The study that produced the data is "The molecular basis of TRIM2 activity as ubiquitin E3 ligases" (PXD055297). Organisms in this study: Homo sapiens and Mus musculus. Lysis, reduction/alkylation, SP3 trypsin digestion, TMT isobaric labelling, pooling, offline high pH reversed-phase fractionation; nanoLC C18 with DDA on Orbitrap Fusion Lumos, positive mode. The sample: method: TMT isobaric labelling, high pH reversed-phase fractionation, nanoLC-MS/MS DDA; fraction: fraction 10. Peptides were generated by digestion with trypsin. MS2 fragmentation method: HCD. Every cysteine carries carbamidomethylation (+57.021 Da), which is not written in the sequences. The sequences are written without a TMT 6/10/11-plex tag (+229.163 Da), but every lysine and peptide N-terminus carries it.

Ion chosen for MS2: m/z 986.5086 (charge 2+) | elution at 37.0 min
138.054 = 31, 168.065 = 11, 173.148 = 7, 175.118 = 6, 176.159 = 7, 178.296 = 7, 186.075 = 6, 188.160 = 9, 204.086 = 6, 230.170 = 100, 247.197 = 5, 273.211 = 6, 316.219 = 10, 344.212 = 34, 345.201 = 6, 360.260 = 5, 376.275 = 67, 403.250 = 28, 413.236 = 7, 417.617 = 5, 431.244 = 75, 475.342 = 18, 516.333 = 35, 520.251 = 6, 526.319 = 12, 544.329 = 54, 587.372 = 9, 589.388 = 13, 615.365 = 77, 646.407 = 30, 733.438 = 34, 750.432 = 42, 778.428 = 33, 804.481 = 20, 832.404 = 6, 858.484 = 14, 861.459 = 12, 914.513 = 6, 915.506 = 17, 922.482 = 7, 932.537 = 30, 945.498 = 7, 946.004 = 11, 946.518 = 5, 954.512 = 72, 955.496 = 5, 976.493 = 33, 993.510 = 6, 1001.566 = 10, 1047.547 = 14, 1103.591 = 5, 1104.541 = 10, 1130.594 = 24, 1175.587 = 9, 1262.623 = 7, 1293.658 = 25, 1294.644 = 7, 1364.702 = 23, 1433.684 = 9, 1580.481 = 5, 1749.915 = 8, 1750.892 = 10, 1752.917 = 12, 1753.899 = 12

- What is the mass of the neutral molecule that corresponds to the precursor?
  A neutral mass of 1971.003 Da follows from (m/z − 1.00728) × 2.

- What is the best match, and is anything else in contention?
  NSIAYM[+15.9949]DQASGNVK
Confidence: near certain, 99%

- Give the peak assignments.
    230.170 intact tag
  615.365 b4
  431.244 b2
  954.512 prec-CH4SO^2
  376.275 y1
  544.329 b3
  750.432 a5
  516.333 a3
  733.438 y5
  344.212 b1
  778.428 b5
  976.493 b7-CH4SO
  646.407 y4
  932.537 y7
  403.250 a2
  1293.658 y10-CH4SO
  1130.594 y9-CH4SO
  1364.702 y11-CH4SO
  804.481 y6
  475.342 y2
  915.506 y7-NH3
  589.388 y3
  526.319 b3-H2O
  861.459 b6-CH4SO
  316.219 a1
  587.372 a4
  1175.587 b9-CH4SO
  1433.684 b12-CH4SO
  413.236 b2-H2O
  1262.623 b10-CH4SO

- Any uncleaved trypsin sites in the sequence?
  Missed cleavages: none.

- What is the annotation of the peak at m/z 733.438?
  The ion at m/z 733.438 is y5, corresponding to the last 5 residues (SGNVK), charge 1+.

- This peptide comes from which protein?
  Collagen alpha-1(III) chain (COL3A1, P02461, Homo sapiens), residues 1374 to 1387; number of other genes with the same peptide: 1.

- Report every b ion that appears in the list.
  b1, b2, b3, b4 and b5.